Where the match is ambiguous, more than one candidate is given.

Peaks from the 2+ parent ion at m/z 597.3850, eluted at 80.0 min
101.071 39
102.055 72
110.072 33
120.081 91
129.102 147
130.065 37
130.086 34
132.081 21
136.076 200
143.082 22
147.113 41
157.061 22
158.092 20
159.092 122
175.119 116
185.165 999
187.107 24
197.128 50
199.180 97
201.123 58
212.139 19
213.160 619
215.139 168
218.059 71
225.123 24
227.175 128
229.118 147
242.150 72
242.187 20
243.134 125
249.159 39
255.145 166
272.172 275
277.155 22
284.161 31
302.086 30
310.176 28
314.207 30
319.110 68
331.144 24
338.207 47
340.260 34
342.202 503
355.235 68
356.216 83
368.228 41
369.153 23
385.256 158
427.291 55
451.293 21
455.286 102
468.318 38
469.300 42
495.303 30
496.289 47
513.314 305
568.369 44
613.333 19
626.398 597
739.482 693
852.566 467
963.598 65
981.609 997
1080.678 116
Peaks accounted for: y1 +R (175.119), y2 +P (272.172), y3 +L (385.256), y4 +Q (513.314), y5 +L (626.398), y6 +L (739.482), y7 +I (852.566), y8 +E (981.609), y9 +V (1080.678), b2 +IV (213.160), b3 +E (342.202), b4 +I (455.286), b5 +L (568.369), y1-NH3 (158.092), y2-NH3 (255.145), y3-NH3 (368.228), y4-H2O (495.303), y4-NH3 (496.289), y8-H2O (963.598), a2 (185.165), a3 (314.207), a4 (427.291), internal IL-CO (199.180), internal VE-CO (201.123), internal EI-CO (215.139), internal EI-H2O (225.123), internal IL (227.175), internal VE (229.118), internal LQ (242.150), internal EI (243.134), internal EIL-H2O (338.207), internal ILL (340.260), internal LLQ (355.235), internal EIL (356.216), internal ILLQ (468.318), internal EILL (469.300), immonium Q (101.071), immonium E (102.055)
Proposed peptide: IVEILLQLPR [confident, 99%]
Modified residues: none | Molecular formula: C56H100N14O14 | Bond coverage: 9 of 9 | Protein: Nuclear RNA export factor 2 (nxf2, Q9VV73) | Location: 666-675 | Taxon: Drosophila melanogaster | Neutral mass: 1192.755 Da | Peptide ends: one end was not made by the enzyme

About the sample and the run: The specimen is from Drosophila melanogaster. Digestion was done with trypsin. The measurements used Q Exactive as the mass spectrometer and HCD for fragmentation.